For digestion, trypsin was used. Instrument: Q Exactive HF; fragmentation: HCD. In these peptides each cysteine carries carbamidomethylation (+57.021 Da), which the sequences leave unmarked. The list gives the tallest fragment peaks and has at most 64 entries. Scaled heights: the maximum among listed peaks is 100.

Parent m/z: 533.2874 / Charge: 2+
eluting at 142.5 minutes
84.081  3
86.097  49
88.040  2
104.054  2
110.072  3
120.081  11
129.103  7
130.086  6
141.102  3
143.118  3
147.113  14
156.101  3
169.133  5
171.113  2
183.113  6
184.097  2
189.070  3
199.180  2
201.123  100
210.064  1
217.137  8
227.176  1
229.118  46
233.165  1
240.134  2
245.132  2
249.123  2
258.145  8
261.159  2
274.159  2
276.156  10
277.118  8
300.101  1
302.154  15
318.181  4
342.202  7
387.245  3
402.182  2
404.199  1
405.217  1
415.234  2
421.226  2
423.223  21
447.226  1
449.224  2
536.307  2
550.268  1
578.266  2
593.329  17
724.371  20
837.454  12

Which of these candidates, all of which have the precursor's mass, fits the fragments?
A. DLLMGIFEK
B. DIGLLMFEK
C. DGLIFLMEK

Candidate A. b and y ions that find a matching peak: 9 for A, 5 for B and 2 for C.

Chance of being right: 0.99
What each peak is: 201.123 (a2); 86.097 (imm L/I); 229.118 (b2); 423.223 (y3); 724.371 (y6); 593.329 (y5); 302.154 (internal-LMG); 147.113 (y1); 837.454 (y7); 120.081 (imm F); 276.156 (y2); 277.118 (internal-FE); 258.145 (y2-18); 217.137 (internal-LM-28); 129.103 (y1-18); 342.202 (b3); 130.086 (y1-17); 318.181 (internal-GIF); 84.081 (imm K-17); 189.070 (internal-MG); 143.118 (internal-GI-28); 245.132 (internal-LM); 536.307 (y4); 249.123 (internal-FE-28); 199.180 (internal-LL-28); 449.224 (internal-MGIF); 104.054 (imm M); 171.113 (internal-GI); 261.159 (internal-IF); 88.040 (a1); 415.234 (internal-LLMG); 447.226 (internal-GIFE); 405.217 (y3-18); 227.176 (internal-LL); 233.165 (internal-IF-28)